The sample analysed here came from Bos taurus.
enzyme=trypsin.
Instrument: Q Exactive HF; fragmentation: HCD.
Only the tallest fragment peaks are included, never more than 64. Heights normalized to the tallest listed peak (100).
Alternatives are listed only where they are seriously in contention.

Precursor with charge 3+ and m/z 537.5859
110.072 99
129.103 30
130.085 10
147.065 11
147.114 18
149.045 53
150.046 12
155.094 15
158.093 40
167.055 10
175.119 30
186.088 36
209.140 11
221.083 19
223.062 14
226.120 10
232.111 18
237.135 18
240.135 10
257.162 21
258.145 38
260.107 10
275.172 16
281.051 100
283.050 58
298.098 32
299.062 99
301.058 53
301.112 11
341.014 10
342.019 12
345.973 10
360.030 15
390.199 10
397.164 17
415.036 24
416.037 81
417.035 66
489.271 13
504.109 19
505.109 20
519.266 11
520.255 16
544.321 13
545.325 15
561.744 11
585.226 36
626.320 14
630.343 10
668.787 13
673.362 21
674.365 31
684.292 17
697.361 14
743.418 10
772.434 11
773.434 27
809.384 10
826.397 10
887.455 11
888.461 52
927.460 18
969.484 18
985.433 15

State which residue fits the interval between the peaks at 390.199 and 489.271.
The separation is 99.072, consistent with valine (V) at residue mass 99.068.

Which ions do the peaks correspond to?
110.072 Imm-H, 258.145 y2-NH3, 585.226 b5, 298.098 b2, 129.103 y1-H2O, 257.162 y2-H2O, 147.114 y1, 927.460 y8, 397.164 b3, 684.292 b6, 275.172 y2, 985.433 b9, 626.320 y5, 697.361 y6, 668.787 b12²⁺, 489.271 y4, 561.744 b10²⁺, 826.397 y7, 809.384 y7-NH3, 130.085 y1-NH3, 390.199 y3

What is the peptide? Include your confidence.
HC[+57.0215]VMGVTEAHVDQK
Confidence: 0.99